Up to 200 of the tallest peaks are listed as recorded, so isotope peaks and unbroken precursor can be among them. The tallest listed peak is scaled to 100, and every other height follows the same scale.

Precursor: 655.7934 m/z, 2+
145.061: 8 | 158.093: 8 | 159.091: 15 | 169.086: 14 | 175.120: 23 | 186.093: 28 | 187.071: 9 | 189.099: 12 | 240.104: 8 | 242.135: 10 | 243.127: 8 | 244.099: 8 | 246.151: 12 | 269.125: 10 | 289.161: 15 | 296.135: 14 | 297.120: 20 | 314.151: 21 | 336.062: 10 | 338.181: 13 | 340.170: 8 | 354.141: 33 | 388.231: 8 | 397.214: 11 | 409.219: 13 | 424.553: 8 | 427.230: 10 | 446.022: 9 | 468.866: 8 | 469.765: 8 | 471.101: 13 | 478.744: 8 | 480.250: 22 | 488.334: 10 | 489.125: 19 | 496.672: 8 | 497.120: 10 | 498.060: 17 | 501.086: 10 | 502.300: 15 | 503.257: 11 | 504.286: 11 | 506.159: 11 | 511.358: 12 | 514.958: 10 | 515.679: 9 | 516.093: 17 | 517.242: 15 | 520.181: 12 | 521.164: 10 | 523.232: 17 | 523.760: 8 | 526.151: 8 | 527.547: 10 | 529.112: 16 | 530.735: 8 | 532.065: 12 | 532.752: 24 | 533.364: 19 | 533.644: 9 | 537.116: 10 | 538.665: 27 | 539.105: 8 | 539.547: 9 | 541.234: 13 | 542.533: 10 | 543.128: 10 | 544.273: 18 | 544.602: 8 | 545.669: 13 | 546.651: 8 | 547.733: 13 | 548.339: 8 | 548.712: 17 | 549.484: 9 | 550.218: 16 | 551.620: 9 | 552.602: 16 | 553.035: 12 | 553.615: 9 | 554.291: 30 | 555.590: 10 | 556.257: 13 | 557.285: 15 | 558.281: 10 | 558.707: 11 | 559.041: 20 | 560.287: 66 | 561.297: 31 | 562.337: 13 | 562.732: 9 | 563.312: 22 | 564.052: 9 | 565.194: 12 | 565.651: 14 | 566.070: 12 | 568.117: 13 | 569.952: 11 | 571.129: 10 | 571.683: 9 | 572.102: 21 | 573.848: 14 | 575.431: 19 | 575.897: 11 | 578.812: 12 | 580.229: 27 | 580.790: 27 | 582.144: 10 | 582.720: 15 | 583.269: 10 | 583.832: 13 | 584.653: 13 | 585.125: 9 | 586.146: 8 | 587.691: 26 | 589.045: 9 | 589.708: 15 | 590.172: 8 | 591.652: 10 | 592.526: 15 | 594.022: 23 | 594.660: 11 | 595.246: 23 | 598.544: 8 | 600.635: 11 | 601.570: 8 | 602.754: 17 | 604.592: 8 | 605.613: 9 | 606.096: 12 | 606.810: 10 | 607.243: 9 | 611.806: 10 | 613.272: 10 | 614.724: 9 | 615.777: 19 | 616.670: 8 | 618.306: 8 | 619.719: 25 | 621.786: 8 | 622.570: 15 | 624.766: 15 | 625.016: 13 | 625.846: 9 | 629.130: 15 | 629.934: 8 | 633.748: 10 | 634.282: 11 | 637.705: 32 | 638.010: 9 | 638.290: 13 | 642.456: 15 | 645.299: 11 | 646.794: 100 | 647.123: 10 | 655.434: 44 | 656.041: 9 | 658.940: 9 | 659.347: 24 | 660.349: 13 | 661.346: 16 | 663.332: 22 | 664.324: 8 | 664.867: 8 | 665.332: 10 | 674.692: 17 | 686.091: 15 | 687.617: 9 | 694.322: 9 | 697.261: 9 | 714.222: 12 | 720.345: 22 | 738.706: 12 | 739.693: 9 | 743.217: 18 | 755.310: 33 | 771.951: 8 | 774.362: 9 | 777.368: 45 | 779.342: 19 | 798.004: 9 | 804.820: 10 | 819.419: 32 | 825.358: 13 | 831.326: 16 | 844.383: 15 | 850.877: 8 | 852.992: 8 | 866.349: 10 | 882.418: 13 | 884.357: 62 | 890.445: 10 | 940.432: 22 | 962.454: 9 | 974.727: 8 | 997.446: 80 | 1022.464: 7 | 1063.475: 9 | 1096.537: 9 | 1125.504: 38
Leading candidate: GQQLEC(+57.02)DAAYR
Probability: 0.99
Modified residues: carbamidomethylation on C6
Molecular formula: C53H83N17O20S
Calculated mass: 1309.5721 Da
Explained intensity: 16%
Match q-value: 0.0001
Taxon: Toxoplasma gondii
Order not fixed by the main ion series: G1-Q2, C6-D7
Fragment annotation: 175.120 (y1) | 338.181 (y2) | 409.219 (y3) | 480.250 (y4) | 755.310 (y6) | 884.357 (y7) | 997.446 (y8) | 1125.504 (y9) | 314.151 (b3) | 427.230 (b4) | 831.326 (b7) | 866.349 (y7-H2O) | 296.135 (b3-H2O) | 297.120 (b3-NH3) | 158.093 (a2) | 646.794 (prec-H2O²⁺)

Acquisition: Species sampled: Toxoplasma gondii ME49. The sample: extract: streptavidin enrichment of biotinylated proteins, in-gel tryptic digest. Protein cleavage by trypsin.